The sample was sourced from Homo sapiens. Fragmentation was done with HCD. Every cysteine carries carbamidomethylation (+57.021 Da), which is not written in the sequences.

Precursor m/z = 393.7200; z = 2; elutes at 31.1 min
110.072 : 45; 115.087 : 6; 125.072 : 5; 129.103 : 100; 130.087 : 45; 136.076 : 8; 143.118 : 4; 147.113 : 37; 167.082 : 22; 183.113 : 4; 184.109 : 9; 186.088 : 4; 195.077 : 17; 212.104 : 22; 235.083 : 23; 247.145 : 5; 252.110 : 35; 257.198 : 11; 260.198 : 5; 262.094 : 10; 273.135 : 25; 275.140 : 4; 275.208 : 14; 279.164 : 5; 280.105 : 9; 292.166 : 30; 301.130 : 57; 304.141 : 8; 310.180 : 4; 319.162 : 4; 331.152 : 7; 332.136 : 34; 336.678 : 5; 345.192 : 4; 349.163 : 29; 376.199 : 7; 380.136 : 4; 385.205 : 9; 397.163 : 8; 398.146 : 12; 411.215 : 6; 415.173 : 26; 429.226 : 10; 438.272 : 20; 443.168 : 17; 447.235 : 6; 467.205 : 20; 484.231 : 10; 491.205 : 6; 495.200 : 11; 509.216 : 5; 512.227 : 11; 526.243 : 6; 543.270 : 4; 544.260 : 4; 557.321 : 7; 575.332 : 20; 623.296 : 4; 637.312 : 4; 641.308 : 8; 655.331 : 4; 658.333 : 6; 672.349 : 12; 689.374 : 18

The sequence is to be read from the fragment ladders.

The precursor at m/z 393.7200 with charge 2+ has a neutral mass of 785.425 Da.

The y-ion series, read from the C-terminus, with a start of 19.018 (water plus a proton):
y1 147.113: +128.095 = K
y2 275.208: +128.095 = K
y3 438.272: +163.064 = Y
y4 575.332: +137.060 = H
y5 689.374: +114.042 = N
From the final y ion to the whole peptide (MH+): 97.06 = P

From the N-terminus, the b series, with one proton (1.007) as its origin:
b2 212.104: +211.097 = possibly N + P (order not shown)
b3 349.163: +137.059 = H
b4 512.227: +163.064 = Y
Subtract the last b ion from the whole peptide (MH+, less water): 256.20 = a mass that would fit K + K

The spectrum is assigned to PNHYKK, calculated mass 785.418 Da.

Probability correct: 90%
Matched peaks: [(110.07, "H immonium"), (129.10, "y1-H2O"), (130.09, "y1-NH3"), (136.08, "Y immonium"), (147.11, "y1"), (184.11, "a2"), (195.08, "b2-NH3"), (212.10, "b2"), (252.11, "internal NH"), (257.20, "y2-H2O"), (273.14, "internal HY-CO"), (275.21, "y2"), (292.17, "internal YK"), (301.13, "internal HY"), (331.15, "b3-H2O"), (332.14, "b3-NH3"), (336.68, "y5-NH3++"), (345.19, "y5++"), (349.16, "b3"), (385.21, "precursor-NH3++"), (415.17, "internal NHY"), (429.23, "internal HYK"), (438.27, "y3"), (484.23, "a4"), (495.20, "b4-NH3"), (512.23, "b4"), (543.27, "internal NHYK"), (557.32, "y4-H2O"), (575.33, "y4"), (623.30, "b5-NH3"), (672.35, "y5-NH3"), (689.37, "y5")]